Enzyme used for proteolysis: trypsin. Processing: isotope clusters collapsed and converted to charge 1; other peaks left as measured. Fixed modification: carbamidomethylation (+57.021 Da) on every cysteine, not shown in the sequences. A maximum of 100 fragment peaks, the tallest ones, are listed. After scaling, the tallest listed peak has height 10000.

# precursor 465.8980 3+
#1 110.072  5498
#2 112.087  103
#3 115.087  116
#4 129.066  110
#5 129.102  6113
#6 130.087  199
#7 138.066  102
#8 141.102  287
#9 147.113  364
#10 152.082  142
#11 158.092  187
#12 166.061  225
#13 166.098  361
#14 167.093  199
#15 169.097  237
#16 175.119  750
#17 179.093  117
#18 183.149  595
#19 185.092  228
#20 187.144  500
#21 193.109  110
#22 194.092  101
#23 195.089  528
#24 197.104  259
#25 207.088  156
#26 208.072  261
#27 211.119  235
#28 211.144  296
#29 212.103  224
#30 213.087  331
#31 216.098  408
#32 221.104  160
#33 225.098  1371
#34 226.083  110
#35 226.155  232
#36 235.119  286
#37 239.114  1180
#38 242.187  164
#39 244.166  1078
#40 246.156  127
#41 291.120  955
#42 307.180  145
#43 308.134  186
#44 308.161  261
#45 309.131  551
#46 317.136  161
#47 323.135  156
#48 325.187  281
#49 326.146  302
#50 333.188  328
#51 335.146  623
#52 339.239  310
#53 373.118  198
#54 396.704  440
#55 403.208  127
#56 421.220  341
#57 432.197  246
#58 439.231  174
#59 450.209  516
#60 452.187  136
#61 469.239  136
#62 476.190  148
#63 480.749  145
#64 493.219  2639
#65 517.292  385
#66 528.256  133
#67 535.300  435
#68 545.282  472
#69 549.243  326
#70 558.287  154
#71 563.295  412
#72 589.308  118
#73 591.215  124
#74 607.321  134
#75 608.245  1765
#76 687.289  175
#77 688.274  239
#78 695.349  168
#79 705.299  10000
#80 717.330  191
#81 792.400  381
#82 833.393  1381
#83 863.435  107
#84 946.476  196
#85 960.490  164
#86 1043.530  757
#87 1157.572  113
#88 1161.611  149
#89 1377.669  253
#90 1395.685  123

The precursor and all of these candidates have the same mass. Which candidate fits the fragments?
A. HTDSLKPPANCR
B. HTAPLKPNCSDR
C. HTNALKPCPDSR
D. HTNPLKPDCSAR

D

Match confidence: very strong, 99%
Annotated peaks: 175.119 -> y_1 | 246.156 -> y_2 | 333.188 -> y_3 | 493.219 -> y_4 | 608.245 -> y_5 | 705.299 -> y_6 | 833.393 -> y_7 | 946.476 -> y_8 | 1043.530 -> y_9 | 1157.572 -> y_10 | 239.114 -> b_2 | 450.209 -> b_4 | 563.295 -> b_5 | 158.092 -> y_1-NH3 | 476.190 -> y_4-NH3 | 591.215 -> y_5-NH3 | 687.289 -> y_6-H2O | 688.274 -> y_6-NH3 | 221.104 -> b_2-H2O | 335.146 -> b_3-H2O | 432.197 -> b_4-H2O | 545.282 -> b_5-H2O | 211.119 -> a_2 | 535.300 -> a_5 | 1395.685 -> parent | 183.149 -> internal PL-CO | 185.092 -> internal PD-CO | 211.144 -> internal PL | 212.103 -> internal NP | 213.087 -> internal PD | 216.098 -> internal TN | 226.155 -> internal KP | 242.187 -> internal LK | 325.187 -> internal NPL | 339.239 -> internal PLK | 373.118 -> internal PDC | 110.072 -> imm(H) | 112.087 -> imm(R-NH3)